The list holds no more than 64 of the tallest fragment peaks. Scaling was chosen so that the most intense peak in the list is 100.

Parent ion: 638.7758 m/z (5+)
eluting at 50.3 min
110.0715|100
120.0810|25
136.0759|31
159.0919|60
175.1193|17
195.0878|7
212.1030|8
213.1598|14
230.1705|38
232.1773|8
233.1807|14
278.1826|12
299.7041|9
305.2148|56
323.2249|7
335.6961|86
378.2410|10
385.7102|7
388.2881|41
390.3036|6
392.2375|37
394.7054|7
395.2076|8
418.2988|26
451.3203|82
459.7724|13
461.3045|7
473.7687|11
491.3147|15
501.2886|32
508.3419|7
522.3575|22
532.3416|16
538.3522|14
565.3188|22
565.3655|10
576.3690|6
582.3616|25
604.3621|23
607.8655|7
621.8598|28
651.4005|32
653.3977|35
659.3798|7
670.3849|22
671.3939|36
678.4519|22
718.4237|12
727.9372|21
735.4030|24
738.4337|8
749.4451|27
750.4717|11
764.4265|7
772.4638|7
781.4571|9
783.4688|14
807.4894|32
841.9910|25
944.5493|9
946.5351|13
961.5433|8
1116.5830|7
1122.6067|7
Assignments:
451.3203 y1 +K(tmtpro)
522.3575 y2 +A
651.4005 y3 +E
750.4717 y4 +V
807.4894 y5 +G
944.5493 y6 +H
501.2886 b7++
565.3188 b8++ +Q
621.8598 b9++ +L
671.3939 b10++ +V
727.9372 b11++ +I
841.9910 b13++ +LD
749.4451 b15+++ +MK(tmtpro)
659.3798 b4-NH3
772.4638 b5-NH3
110.0715 immonium H
305.2148 cleaved tag
Candidate: (tmtpro)-GTGRIPDQLVILDMK(tmtpro)HGVEAK(tmtpro) (prob. 99%)
Mass error: -3.1 ppm; Intensity explained: 40%; Bonds covered: 12 of 20; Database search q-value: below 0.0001; Order taken from the database: G1-D7, L12-D13, M14-K15

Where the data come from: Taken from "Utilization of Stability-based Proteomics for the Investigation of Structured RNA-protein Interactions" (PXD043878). This one is from Homo sapiens. Experimental condition: strain: LNCaP; material: nuclear lysate. The sample was digested using trypsin. These are HCD spectra acquired on Orbitrap Exploris 480.